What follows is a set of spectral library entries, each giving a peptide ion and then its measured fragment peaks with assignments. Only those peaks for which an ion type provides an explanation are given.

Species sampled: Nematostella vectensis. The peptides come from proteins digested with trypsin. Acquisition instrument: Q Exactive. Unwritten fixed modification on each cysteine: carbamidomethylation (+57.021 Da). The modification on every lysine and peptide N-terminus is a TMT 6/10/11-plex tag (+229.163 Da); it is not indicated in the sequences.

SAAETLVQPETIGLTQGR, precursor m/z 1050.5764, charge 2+
102.055  4 (imm E)
112.087  6 (imm R-NH3)
158.092  5 (y1-NH3+)
175.118  22 (y1+)
230.169  100 (intact tag)
232.140  8 (y2+)
289.206  8 (a1+)
310.139  6 (internal PET-H2O)
317.200  22 (b1+)
328.149  6 (internal PET)
355.161  4 (internal QPE)
360.197  4 (y3+)
360.243  7 (a2+)
388.238  24 (b2+)
431.281  6 (a3+)
459.274  21 (b3+)
560.324  6 (a4+)
588.316  34 (b4+)
631.352  9 (y6+)
661.372  6 (a5+)
671.357  8 (b5-H2O+)
689.363  38 (b5+)
744.434  5 (y7+)
774.453  6 (a6+)
784.439  12 (b6-H2O+)
802.446  32 (b6+)
845.480  14 (y8+)
901.514  34 (b7+)
1029.574  31 (b8+)
1071.573  45 (y10+)
1181.628  5 (y11-H2O+)
1199.632  20 (y11+)
1298.700  15 (y12+)
1411.787  8 (y13+)
1512.823  7 (y14+)
1712.908  4 (y16+)
ID confidence: high, 99%

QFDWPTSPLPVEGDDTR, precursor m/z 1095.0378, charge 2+
101.071  3 (imm Q)
112.087  2 (imm R-NH3)
120.080  5 (imm F)
158.092  3 (y1-NH3+)
175.118  17 (y1+)
199.107  2 (internal PT)
230.169  55 (intact tag)
259.138  4 (y2-NH3+)
276.166  69 (y2+)
326.169  3 (internal PVE)
330.233  14 (a1+)
358.227  30 (b1+)
391.192  14 (y3+)
498.216  3 (internal PVEGD)
505.295  10 (b2+)
536.305  3 (internal PLPVE)
563.240  14 (y5+)
620.322  100 (b3+)
692.277  3 (y6+)
778.403  13 (a4+)
806.401  19 (b4+)
888.402  11 (y8+)
1091.521  5 (b7+)
1098.538  13 (y10+)
1185.562  8 (y11+)
1273.665  4 (a9+)
1286.614  3 (y12+)
1301.665  8 (b9+)
1365.657  3 (y13-H2O+)
1383.669  30 (y13+)
1569.748  30 (y14+)
1913.887  4 (b15+)
ID confidence: high, 99%

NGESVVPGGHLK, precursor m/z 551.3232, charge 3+
102.055  1 (imm E)
110.071  34 (imm H)
111.073  2 (imm H 13C)
155.081  4 (internal PG)
167.093  7 (internal GH-CO)
195.087  7 (internal GH)
212.102  6 (internal PGG)
223.155  3 (internal HL-CO)
230.169  17 (intact tag)
251.149  3 (internal HL)
252.108  4 (internal GGH)
349.161  13 (internal PGGH)
365.192  2 (internal GGHL)
376.275  52 (y1+)
462.244  8 (internal PGGHL)
489.358  51 (y2+)
502.280  2 (a3+)
530.275  16 (b3+)
589.312  6 (a4+)
599.297  21 (b4-H2O+)
617.307  66 (b4+)
626.417  30 (y3+)
683.438  16 (y4+)
688.380  28 (a5+)
698.365  11 (b5-H2O+)
716.375  73 (b5+)
740.459  31 (y5+)
787.448  6 (a6+)
815.443  32 (b6+)
837.511  100 (y6+)
936.580  4 (y7+)
969.519  2 (b8+)
1026.538  5 (b9+)
ID confidence: high, 99%

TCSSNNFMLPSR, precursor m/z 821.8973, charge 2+
104.053  14 (imm M)
112.087  13 (imm R-NH3)
120.081  50 (imm F)
133.042  4 (imm C(cam))
157.097  5 (internal PS-CO)
157.108  5 (y1-H2O+)
175.118  59 (y1+)
185.091  14 (internal PS)
229.093  3 (internal NN)
230.169  100 (intact tag)
245.124  13 (y2-NH3+)
262.150  5 (y2+)
303.222  19 (a1+)
331.216  29 (b1+)
341.193  5 (y3-H2O+)
342.176  57 (y3-NH3+)
359.202  55 (y3+)
455.260  9 (y4-NH3+)
463.252  6 (a2+)
472.286  16 (y4+)
491.247  15 (b2+)
550.285  6 (a3+)
578.278  12 (b3+)
603.327  10 (y5+)
637.315  4 (a4+)
665.310  12 (b4+)
750.395  10 (y6+)
751.359  3 (a5+)
779.352  19 (b5+)
847.407  6 (y7-NH3+)
864.434  8 (y7+)
865.398  6 (a6+)
876.369  4 (b6-NH3+)
893.396  54 (b6+)
961.457  4 (y8-NH3+)
978.483  8 (y8+)
1012.468  19 (a7+)
1022.453  3 (b7-H2O+)
1040.463  59 (b7+)
1065.511  13 (y9+)
1143.508  8 (a8+)
1152.544  20 (y10+)
1154.477  7 (b8-NH3+)
1171.503  63 (b8+)
1256.593  9 (a9+)
1267.560  5 (b9-NH3+)
1284.585  34 (b9+)
1312.572  33 (y11+)
ID confidence: high, 99%

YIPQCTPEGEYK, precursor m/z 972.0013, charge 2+
101.071  2 (imm Q)
133.043  1 (imm C(cam))
136.075  3 (imm Y)
198.123  1 (internal PQ-CO)
226.118  8 (internal PQ)
230.169  50 (intact tag)
289.094  4 (internal QC)
365.237  19 (a1+)
376.274  16 (y1+)
386.147  6 (internal PQC)
393.232  100 (b1+)
413.165  1 (internal PEGE)
476.251  3 (y6++)
478.321  24 (a2+)
487.195  4 (internal PQCT)
506.316  67 (b2+)
539.337  15 (y2+)
603.368  2 (b3+)
650.366  1 (y3-H2O+)
668.378  3 (y3+)
713.289  2 (internal PQCTPE)
719.344  5 (y10++)
725.399  17 (y4+)
731.425  4 (b4+)
775.886  2 (y11++)
854.442  2 (y5+)
863.460  4 (a5+)
891.458  4 (b5+)
933.486  3 (y6-H2O+)
951.494  40 (y6+)
992.503  4 (b6+)
1052.543  8 (y7+)
1212.571  10 (y8+)
1218.598  2 (b8+)
1323.601  2 (y9-NH3+)
1340.632  4 (y9+)
1404.659  3 (b10+)
1419.680  4 (y10-H2O+)
1420.660  1 (y10-NH3+)
1437.682  59 (y10+)
1550.767  5 (y11+)
ID confidence: high, 99%